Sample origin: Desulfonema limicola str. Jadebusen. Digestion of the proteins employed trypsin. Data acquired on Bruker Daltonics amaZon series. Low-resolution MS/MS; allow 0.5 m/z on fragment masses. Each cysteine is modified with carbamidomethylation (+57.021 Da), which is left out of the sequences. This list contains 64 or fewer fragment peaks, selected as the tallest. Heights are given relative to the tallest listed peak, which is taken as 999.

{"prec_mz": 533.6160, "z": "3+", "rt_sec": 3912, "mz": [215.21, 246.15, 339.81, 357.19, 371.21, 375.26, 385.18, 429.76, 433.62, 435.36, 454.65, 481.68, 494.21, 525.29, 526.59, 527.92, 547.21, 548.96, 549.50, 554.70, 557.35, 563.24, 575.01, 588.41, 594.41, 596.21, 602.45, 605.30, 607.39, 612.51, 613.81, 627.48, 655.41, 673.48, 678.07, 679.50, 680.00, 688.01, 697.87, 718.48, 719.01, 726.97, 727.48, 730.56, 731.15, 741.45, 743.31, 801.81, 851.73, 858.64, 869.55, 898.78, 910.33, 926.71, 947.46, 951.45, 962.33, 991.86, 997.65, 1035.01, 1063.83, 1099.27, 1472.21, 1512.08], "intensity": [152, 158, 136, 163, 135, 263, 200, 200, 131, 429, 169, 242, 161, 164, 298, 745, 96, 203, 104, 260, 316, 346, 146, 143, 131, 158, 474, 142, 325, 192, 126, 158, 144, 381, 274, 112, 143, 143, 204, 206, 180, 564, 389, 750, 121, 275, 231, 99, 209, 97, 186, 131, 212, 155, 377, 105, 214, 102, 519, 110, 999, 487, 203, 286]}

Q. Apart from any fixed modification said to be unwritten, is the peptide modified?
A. No, none.

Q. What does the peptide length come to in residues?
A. A total of 15 residues.

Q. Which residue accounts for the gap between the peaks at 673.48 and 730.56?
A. The gap amounts to 57.08; the matching residue is glycine (G) at residue mass 57.02.

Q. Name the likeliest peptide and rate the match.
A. IKEQLEGAGAQVEVK
Assignment confidence: 0.99

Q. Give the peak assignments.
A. y2+ at 246.15, b6++ or b3+ at 371.21, y3+ at 375.26, y9++ at 429.76, b8++ at 435.36, y10++ at 494.21, parent-H2O+++ at 527.92, b11++ at 563.24, b5-H2O+ at 594.41, y5+ at 602.45, b5+ at 612.51, y6-H2O+ at 655.41, y6+ at 673.48, y13++ at 679.50, b14++ at 726.97, y7+ at 730.56, b6+ at 741.45, y9+ at 858.64, b8+ at 869.55, b9+ at 926.71, b10+ at 997.65

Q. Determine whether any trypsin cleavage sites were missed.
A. The count is 1, after K2.

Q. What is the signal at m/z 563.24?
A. m/z 563.24, ion b11++, the first 11 residues (IKEQLEGAGAQ), charge 2+.

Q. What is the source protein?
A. Large ribosomal subunit protein bL12 (rplL, A0A975B4V0), residues 111 to 125.

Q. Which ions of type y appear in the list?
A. y2, y3, y5, y6, y7, y9, y10 and y13.